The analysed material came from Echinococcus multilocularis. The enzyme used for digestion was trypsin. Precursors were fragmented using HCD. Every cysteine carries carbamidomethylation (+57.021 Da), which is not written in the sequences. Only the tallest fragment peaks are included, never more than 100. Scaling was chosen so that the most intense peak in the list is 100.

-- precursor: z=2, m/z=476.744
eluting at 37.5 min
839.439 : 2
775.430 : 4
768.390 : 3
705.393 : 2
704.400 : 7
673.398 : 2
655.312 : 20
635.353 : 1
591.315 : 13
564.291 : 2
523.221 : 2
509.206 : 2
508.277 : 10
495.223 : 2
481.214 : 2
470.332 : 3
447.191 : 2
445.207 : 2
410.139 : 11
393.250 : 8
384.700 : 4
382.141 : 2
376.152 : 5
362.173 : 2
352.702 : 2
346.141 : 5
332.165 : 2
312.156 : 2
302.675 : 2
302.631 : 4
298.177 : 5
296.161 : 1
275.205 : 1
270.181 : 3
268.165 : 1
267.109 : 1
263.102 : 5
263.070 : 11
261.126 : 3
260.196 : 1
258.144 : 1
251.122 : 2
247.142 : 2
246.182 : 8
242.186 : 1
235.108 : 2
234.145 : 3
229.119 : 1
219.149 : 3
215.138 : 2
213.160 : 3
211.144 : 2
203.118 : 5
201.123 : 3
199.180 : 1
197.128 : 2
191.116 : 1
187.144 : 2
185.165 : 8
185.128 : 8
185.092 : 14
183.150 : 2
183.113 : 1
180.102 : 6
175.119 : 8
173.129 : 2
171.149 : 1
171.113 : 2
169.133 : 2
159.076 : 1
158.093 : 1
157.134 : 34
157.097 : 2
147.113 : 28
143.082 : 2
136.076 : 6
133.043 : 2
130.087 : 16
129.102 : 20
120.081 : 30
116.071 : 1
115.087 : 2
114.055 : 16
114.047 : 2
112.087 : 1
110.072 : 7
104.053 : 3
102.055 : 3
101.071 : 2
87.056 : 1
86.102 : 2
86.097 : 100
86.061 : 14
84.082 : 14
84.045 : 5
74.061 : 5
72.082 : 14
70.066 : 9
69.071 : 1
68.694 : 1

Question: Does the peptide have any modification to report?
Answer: Yes, record acetylation on the N-terminus and oxidation on M4.

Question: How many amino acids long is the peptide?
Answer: 8 residues in total.

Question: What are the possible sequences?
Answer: [Acetyl]-AALM[Oxidation]DFVK [0.99]

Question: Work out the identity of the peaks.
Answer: y1 (147.11), y2 (246.18), y3 (393.25), y4 (508.28), y5 (655.31), y6 (768.39), y6++ (384.70), y7 (839.44), b1 (114.06), b2 (185.09), b3 (298.18), b4 (445.21), y1-H2O (129.10), y1-NH3 (130.09), y5-CH4SO (591.32), y6-CH4SO (704.40), y6-CH4SO++ (352.70), a1 (86.06), a2 (157.10), a3 (270.18), int AL-CO (157.13), int AL (185.13), int DF-CO (235.11), int LM[Oxidation] (261.13), int M[Oxidation]D (263.07), int DF (263.10), int ALM[Oxidation] (332.17), int DFV (362.17), int LM[Oxidation]D (376.15), int M[Oxidation]DF (410.14), int ALM[Oxidation]D (447.19), int M[Oxidation]DFV (509.21), int LM[Oxidation]DF (523.22), immonium V (72.08), immonium K-NH3 (84.08), immonium L/I (86.10), immonium M (104.05), immonium F (120.08)

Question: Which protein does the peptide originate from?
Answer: Glucose-6-phosphate isomerase (PGI, A7LKP5), residues 2 to 9.

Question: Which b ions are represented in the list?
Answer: b1, b2, b3 and b4.